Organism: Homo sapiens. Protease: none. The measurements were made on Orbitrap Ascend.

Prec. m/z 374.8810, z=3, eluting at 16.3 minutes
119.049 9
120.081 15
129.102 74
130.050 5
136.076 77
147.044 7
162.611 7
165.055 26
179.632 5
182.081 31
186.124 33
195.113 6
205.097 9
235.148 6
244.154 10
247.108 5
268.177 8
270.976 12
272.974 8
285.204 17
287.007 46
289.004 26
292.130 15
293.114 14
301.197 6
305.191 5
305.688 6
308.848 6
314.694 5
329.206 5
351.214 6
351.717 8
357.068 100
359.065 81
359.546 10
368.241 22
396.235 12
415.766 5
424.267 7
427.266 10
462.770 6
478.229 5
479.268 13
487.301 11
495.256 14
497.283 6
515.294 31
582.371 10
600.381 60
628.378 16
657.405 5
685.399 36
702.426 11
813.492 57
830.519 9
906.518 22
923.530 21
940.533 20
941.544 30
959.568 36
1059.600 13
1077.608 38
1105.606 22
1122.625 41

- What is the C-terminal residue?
  Tyrosine, i.e. Y.

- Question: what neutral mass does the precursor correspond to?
  M = (m/z − 1.00728) × 3 = 1121.621 Da.

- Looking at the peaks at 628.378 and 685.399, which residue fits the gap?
  Gap of 57.021 observed, consistent with residue mass 57.021 for glycine (G).

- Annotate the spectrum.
  imm(Y): 136.076
a5+: 600.381
b7+: 813.492
p+: 1122.625
b6+: 685.399
b4+: 515.294
y1+: 182.081
b8+: 941.544
b3-H2O+: 368.241
b2+: 285.204
b5+: 628.378
y2-H2O+: 292.130
y4+: 495.256
y2-NH3+: 293.114
a4+: 487.301
internal LGKQ: 427.266
b2-NH3+: 268.177
b8-NH3++: 462.770
b5-H2O++: 305.688
b4-H2O+: 497.283
b5++: 314.694
a6+: 657.405
y4-NH3+: 478.229

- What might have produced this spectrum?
  1. RKTELGKQY: 0.99

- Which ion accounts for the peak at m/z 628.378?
  The ion b5+ gives the peak at m/z 628.378; it corresponds to the first 5 residues (RKTEL), charge 1+.

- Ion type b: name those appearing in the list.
  b2, b4, b5, b6, b7 and b8.

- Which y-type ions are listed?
  y1 and y4.